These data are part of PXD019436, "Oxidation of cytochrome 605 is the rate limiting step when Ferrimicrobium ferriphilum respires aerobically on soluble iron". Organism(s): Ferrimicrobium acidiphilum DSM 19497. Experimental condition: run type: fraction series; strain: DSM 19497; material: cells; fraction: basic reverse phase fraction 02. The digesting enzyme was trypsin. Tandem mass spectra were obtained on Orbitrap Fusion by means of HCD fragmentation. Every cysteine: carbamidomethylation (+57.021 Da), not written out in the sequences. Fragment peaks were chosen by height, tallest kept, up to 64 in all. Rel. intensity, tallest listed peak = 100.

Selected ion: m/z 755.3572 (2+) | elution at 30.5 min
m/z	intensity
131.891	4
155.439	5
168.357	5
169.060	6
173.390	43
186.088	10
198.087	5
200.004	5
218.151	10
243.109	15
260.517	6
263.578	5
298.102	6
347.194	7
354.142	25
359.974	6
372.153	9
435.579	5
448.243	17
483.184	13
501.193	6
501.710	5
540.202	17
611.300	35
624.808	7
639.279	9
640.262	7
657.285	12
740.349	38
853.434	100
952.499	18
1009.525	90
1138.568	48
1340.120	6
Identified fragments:
m/z 169.060: b2-H2O
m/z 186.088: internal GQ
m/z 218.151: y2
m/z 243.109: internal GGQ
m/z 347.194: y3
m/z 354.142: b4-H2O
m/z 372.153: b4
m/z 448.243: y4
m/z 483.184: b5-H2O
m/z 501.193: b5
m/z 540.202: b6-H2O
m/z 611.300: y5
m/z 624.808: y11-H2O^2
m/z 639.279: b7-H2O
m/z 640.262: b7-NH3
m/z 657.285: b7
m/z 740.349: y6
m/z 853.434: y7
m/z 952.499: y8
m/z 1009.525: y9
m/z 1138.568: y10
ID: EGGQEGVLEYTEAK
Match confidence: very strong
Mods: none
Chemical formula: C64H100N16O26
Error: +0.3 ppm
Matched intensity: 83%
Order not shown by the fragments: E1-Q4, A13-K14